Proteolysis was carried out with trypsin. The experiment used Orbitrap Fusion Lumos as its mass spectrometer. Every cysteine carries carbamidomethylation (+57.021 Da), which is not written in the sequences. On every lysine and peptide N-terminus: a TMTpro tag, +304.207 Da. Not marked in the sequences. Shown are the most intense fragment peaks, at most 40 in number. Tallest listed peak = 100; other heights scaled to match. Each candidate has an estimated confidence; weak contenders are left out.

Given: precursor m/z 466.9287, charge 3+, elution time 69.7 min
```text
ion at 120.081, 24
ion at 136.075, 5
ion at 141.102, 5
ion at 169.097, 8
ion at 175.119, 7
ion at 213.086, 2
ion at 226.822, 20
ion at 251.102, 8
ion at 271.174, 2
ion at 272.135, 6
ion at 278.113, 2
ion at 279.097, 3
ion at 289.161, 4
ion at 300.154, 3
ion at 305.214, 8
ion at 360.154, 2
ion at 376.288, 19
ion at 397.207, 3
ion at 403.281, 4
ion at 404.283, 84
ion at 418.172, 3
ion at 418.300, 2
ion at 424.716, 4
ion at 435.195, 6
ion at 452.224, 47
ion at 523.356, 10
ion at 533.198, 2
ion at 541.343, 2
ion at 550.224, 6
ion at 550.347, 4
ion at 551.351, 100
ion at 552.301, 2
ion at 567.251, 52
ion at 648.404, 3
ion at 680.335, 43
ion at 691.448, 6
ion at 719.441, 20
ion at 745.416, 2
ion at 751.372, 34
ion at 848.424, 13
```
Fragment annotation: 175.119 [y1 +R], 289.161 [y2 +N], 452.224 [y3 +Y], 567.251 [y4 +D], 680.335 [y5 +I], 751.372 [y6 +A], 848.424 [y7 +P], 424.716 [y7^2], 404.283 [b1 +V], 551.351 [b2 +F], 648.404 [b3 +P], 719.441 [b4 +A], 272.135 [y2-NH3], 435.195 [y3-NH3], 550.224 [y4-NH3], 376.288 [a1], 523.356 [a2], 691.448 [a4], 141.102 [int. PA-CO], 169.097 [int. PA], 251.102 [int. DY-CO], 278.113 [int. YN], 279.097 [int. DY], 300.154 [int. AID], 397.207 [int. PAID], 120.081 [F immonium], 136.075 [Y immonium], 305.214 [intact tag]
Call: VFPAIDYNR (prob. 0.99)
Modified residues: only the fixed ones; Theoretical neutral mass: 1397.7628 Da; Precursor mass error: +1.1 ppm; Share of listed intensity explained: 92%; Backbone bonds with an ion: 8 of 8; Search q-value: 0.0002; Order not fixed by the main ion series: none